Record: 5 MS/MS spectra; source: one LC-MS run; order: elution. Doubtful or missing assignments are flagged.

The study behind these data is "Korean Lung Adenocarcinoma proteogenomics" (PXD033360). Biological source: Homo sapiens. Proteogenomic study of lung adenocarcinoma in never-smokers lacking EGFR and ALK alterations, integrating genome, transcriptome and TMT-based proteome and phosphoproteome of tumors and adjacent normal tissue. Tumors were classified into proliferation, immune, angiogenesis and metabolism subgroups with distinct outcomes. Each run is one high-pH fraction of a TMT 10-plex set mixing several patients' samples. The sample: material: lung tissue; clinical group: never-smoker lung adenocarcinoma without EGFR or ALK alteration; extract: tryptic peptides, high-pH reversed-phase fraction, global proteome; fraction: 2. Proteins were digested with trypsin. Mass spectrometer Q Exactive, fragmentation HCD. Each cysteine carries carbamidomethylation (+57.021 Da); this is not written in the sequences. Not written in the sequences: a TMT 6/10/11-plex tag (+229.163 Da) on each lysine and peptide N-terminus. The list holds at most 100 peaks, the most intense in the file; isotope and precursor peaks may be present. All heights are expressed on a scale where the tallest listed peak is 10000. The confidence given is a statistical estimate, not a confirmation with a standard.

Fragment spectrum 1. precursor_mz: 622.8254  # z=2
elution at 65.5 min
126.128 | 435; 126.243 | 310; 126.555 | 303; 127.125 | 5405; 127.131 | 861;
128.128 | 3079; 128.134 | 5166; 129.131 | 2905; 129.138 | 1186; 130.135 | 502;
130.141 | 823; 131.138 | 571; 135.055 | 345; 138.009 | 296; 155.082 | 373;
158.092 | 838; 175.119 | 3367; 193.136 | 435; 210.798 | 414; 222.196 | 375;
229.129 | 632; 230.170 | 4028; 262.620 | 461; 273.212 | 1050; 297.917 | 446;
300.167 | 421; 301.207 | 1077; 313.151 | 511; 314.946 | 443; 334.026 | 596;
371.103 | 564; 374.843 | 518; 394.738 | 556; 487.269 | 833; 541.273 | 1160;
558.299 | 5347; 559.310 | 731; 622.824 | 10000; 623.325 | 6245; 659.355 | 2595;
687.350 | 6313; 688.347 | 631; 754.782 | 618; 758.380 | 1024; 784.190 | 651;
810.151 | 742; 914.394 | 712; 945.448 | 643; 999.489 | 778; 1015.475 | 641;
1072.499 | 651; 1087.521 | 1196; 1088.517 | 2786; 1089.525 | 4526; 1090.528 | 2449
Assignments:
y1 +R: 175.119
y8: 758.380
b1 +A: 301.207
b3 +GE: 487.269
b4 +A: 558.299
b5 +E: 687.350
b9: 999.489
y1-NH3: 158.092
y2-NH3: 229.129
y3-NH3: 300.167
y6-NH3: 541.273
a1: 273.212
a5: 659.355
precursor^2: 622.824
internal PSGA: 313.151
whole tag: 230.170
reporter: 126.128
reporter: 127.125
reporter: 127.131
reporter: 128.128
reporter: 128.134
reporter: 129.131
reporter: 129.138
reporter: 130.135
reporter: 130.141
reporter: 131.138
precursor^2 isotope: 623.325
b5 isotope: 688.347
Proposed sequence: AGEAEPSGAAR (confidence 0.90)
PTMs: only the fixed ones
Elemental formula: C48[13C]4H86N15[15N]O19
Precursor error: +0.2 ppm
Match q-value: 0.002
Taxon: Homo sapiens
Order taken from the database: G2-E3, P6-A9

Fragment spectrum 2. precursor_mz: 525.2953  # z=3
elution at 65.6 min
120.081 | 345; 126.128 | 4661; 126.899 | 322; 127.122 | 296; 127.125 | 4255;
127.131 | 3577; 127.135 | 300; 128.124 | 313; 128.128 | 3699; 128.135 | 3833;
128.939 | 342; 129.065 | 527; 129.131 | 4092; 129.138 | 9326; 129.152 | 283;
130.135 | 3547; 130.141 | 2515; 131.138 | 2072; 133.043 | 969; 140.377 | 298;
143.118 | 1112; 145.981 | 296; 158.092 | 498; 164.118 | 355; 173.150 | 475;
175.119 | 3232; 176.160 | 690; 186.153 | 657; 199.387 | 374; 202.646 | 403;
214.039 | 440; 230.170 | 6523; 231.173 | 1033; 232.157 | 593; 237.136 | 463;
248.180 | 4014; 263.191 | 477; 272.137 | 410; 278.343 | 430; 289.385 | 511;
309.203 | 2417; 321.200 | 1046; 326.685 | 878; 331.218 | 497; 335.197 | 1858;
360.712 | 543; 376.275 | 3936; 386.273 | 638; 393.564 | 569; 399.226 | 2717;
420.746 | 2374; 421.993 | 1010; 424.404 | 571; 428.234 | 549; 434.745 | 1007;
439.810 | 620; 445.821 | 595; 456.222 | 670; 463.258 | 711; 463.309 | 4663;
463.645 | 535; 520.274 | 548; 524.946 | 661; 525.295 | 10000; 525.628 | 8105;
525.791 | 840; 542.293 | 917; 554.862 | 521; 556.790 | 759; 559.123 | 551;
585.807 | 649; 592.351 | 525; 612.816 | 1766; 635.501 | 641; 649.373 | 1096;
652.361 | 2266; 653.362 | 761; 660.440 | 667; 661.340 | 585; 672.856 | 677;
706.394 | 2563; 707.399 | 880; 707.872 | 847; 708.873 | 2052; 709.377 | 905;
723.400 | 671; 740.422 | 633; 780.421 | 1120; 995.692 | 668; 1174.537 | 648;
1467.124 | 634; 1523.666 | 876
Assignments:
y1 +K: 376.275
y2 +S: 463.309
y2^2: 232.157
y3 +E: 592.351
y4 +G: 649.373
y5 +G: 706.394
b1 +R: 386.273
b4^2 +GPE: 335.197
b5 +A: 740.422
b6^2 +G: 399.226
b7^2 +A: 434.745
b8^2 +G: 463.258
y11-H2O^2: 585.807
b4-NH3: 652.361
b4-NH3^2: 326.685
b5-NH3: 723.400
b6-NH3: 780.421
precursor^3: 525.295
whole tag: 230.170
reporter: 126.128
reporter: 127.122
reporter: 127.125
reporter: 127.131
reporter: 127.135
reporter: 128.124
reporter: 128.128
reporter: 128.135
reporter: 129.131
reporter: 129.138
reporter: 130.135
reporter: 130.141
reporter: 131.138
whole tag isotope: 231.173
precursor^3 isotope: 525.628
b4-NH3 isotope: 653.362
y5 isotope: 707.399
Proposed sequence: RGPEAGAGGESK (confidence 0.99)
PTMs: only the fixed ones
Elemental formula: C60[13C]8H114N18[15N]2O22
Precursor error: +1.0 ppm
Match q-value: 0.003
Taxon: Homo sapiens
Order taken from the database: G2-E4

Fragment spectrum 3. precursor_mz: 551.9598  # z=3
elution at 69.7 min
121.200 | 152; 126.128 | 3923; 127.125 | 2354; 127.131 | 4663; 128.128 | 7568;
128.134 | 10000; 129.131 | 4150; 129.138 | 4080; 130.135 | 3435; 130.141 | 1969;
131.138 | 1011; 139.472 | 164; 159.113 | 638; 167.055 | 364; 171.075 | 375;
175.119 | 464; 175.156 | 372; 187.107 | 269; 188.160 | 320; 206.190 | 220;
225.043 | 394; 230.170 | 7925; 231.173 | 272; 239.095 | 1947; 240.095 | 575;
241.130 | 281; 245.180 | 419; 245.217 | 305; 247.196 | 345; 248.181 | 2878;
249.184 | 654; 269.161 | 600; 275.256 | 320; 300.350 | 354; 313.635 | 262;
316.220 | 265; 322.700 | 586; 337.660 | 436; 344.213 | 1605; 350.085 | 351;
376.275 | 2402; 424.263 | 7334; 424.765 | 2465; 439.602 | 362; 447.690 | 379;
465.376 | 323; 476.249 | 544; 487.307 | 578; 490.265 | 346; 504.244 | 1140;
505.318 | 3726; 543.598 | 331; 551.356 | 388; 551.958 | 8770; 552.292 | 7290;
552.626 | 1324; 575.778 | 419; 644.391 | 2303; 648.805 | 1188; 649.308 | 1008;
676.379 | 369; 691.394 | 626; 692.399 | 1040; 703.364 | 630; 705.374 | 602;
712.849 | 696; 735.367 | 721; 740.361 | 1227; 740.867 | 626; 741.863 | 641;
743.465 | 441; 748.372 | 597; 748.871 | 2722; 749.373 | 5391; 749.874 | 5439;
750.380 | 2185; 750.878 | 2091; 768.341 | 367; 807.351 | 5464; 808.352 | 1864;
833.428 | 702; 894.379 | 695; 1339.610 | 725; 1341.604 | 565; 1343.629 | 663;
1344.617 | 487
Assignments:
y1 +K: 376.275
y2 +E: 505.318
y5^2 +SVR: 424.263
b1 +N: 344.213
b2 +C: 504.244
b5 +TSD: 807.351
b6 +S: 894.379
y2-H2O: 487.307
y3-NH3: 644.391
y3-NH3^2: 322.700
y4-NH3: 743.465
a1: 316.220
a2: 476.249
precursor^3: 551.958
whole tag: 230.170
reporter: 126.128
reporter: 127.125
reporter: 127.131
reporter: 128.128
reporter: 128.134
reporter: 129.131
reporter: 129.138
reporter: 130.135
reporter: 130.141
reporter: 131.138
whole tag isotope: 231.173
y5^2 isotope: 424.765
precursor^3 isotope: 552.292
precursor^3 2nd isotope: 552.626
b5 isotope: 808.352
Proposed sequence: NCTSDSVREK (confidence 0.90)
PTMs: only the fixed ones
Elemental formula: C61[13C]8H118N18[15N]2O24S
Precursor error: +1.1 ppm
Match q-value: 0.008
Taxon: Homo sapiens
Order taken from the database: T3-D5, V7-R8

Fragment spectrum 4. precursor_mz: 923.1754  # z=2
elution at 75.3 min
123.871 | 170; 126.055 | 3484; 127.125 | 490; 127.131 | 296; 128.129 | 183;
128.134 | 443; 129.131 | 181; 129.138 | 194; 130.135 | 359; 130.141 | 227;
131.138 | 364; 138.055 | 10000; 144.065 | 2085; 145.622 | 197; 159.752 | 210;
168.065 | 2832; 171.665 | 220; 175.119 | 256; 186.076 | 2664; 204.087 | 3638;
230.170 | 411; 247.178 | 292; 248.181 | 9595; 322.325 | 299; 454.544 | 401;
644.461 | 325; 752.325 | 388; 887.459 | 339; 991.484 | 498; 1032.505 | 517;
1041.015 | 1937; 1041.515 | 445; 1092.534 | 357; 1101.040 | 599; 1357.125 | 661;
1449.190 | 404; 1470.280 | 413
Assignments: none
Proposed sequence: no reliable match

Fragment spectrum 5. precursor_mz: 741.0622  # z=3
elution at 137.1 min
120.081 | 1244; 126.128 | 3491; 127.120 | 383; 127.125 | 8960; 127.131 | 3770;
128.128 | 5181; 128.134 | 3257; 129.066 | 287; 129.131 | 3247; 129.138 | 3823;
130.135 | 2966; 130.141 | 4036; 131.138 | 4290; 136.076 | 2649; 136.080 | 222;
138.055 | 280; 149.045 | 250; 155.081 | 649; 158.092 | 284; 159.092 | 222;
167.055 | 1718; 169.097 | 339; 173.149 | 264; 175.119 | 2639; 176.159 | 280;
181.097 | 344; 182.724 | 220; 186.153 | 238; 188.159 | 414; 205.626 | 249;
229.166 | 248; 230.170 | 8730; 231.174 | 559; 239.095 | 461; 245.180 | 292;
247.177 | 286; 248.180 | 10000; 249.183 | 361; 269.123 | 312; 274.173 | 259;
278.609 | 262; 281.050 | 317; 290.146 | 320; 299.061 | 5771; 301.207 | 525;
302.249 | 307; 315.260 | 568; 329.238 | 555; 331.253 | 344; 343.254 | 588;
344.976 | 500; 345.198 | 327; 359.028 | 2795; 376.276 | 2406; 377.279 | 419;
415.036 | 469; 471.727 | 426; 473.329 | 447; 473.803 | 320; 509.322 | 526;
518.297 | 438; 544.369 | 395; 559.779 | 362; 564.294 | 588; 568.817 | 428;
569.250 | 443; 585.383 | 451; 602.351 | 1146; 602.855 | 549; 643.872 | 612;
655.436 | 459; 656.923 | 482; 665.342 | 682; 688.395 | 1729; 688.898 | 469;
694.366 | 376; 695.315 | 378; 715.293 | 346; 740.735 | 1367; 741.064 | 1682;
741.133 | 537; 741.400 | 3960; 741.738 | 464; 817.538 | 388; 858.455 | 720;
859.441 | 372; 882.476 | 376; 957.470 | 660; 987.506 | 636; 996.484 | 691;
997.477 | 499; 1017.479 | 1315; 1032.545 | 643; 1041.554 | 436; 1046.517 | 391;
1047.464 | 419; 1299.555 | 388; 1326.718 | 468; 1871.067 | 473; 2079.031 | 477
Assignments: none
Proposed sequence: unassigned